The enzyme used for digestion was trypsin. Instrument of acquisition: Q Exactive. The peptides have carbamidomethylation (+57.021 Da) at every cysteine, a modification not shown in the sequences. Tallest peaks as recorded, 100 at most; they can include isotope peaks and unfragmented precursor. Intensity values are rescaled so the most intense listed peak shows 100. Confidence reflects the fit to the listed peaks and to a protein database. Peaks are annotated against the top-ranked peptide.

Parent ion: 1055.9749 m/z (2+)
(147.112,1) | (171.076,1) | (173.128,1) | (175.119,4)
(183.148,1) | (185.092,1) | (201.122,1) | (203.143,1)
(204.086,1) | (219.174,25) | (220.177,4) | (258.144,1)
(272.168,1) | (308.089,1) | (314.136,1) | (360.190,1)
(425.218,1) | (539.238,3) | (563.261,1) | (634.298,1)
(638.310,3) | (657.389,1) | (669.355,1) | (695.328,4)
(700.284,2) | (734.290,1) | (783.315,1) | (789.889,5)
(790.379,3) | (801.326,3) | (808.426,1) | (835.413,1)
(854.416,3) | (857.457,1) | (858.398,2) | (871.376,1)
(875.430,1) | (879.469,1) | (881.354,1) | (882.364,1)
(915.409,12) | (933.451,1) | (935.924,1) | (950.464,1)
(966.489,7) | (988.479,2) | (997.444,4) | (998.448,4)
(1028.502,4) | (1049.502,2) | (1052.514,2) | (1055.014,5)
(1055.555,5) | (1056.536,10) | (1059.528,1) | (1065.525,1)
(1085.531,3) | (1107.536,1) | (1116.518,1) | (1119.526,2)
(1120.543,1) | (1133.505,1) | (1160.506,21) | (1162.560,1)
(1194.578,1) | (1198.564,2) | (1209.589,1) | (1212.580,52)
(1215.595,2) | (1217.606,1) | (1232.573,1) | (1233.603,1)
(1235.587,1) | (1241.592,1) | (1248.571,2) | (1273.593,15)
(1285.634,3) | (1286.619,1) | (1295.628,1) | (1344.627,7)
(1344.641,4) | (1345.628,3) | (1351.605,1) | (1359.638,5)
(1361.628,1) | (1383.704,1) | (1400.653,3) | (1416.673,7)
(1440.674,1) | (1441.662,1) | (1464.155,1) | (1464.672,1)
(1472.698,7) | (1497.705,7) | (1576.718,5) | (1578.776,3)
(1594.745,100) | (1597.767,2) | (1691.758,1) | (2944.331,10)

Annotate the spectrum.
y11 (1212.580); y8 (915.409); y13 (1416.673); y14 (1576.718); y12 (1359.638); y1 (175.119); y6 (695.328); y9 (1028.502); y4 (539.238); y5 (638.310); y7 (858.398); y11-H2O (1194.578); b3 (258.144); a2 (173.128); b8-H2O (734.290); b9-H2O (881.354); b2 (201.122)

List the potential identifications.
SLGYGGCGFPSLGYGVGFCR, 99%

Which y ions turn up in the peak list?
y1, y4, y5, y6, y7, y8, y9, y11, y12, y13 and y14.

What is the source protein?
Keratin-associated protein 13-1 (KRTAP13-1, Q8IUC0), residues 129 to 148.